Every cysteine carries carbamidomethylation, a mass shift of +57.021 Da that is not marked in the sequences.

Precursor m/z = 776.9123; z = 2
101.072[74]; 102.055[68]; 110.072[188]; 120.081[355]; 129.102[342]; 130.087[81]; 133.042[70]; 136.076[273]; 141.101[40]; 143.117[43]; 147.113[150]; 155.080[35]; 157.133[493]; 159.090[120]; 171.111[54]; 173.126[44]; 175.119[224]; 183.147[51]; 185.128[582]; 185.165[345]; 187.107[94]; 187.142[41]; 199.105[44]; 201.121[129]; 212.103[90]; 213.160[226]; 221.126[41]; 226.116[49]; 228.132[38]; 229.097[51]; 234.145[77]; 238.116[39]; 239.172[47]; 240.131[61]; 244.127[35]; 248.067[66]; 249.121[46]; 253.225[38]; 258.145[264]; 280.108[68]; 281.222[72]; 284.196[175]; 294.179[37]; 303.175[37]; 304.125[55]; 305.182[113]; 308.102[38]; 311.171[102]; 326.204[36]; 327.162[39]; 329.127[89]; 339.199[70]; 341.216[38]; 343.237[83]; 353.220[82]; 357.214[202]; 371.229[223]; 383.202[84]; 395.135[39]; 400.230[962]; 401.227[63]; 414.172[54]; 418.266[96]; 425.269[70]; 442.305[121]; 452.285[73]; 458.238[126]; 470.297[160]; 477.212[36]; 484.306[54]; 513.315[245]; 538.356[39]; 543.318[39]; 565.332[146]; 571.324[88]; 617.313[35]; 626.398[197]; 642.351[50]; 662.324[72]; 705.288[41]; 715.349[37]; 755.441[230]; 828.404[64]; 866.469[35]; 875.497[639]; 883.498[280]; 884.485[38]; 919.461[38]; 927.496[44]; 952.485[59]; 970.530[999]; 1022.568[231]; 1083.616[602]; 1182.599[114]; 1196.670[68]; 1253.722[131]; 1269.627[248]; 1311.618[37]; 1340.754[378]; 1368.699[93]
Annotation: 147.113 = y1+, 234.145 = y2+, 305.182 = y3+, 418.266 = y4+, 565.332 = y5+, 875.497 = y8+, 1022.568 = y9+, 1182.599 = y10+, 1269.627 = y11+, 1368.699 = y12+, 185.128 = b2+, 284.196 = b3+, 371.229 = b4+, 129.102 = y1-H2O+, 130.087 = y1-NH3+, 353.220 = b4-H2O+, 157.133 = a2+, 343.237 = a4+, 311.171 = internal PNV, 458.238 = internal FPNV, 571.324 = internal PNVFI, 120.081 = Imm-F, 133.042 = Imm-C(cam)
Putative peptide: AIVSCFPNVFIASK
Probability correct: 99%
Next best: none
Modified residues: only the fixed ones
Theoretical neutral mass: 1551.8119 Da
Precursor error: -1.2 ppm
Explained intensity: 34%
From protein: Beta-1,3-galactosyl-O-glycosyl-glycoprotein beta-1,6-N-acetylglucosaminyltransferase 3 (Gcnt3, Q5JCT0)
Residues: 178-191
Taxon: Mus musculus
Neutral mass: 1551.810 Da
Further peaks fit a co-eluting peptide: VLSGLLSQELLPGAR (2+), giving 175.119 = y1+, 213.160 = b2+, 303.175 = y3+, 357.214 = b4+, 400.230 = y4+, 470.297 = b5+, 513.315 = y5+, 626.398 = y6+, 755.441 = y7+, 883.498 = y8+, 970.530 = y9+, 1083.616 = y10+, 1253.722 = y12+, 1340.754 = y13+

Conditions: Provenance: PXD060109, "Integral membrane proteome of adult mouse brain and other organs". Material from Mus musculus was analysed. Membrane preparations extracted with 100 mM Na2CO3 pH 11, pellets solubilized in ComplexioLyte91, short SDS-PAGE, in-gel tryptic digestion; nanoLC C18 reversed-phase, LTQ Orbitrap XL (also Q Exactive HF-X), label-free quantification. Sample conditions: genotype: wild type; material: intestine; extract: integral membrane fraction (carbonate-extracted); time: adult. Digestion protease: trypsin.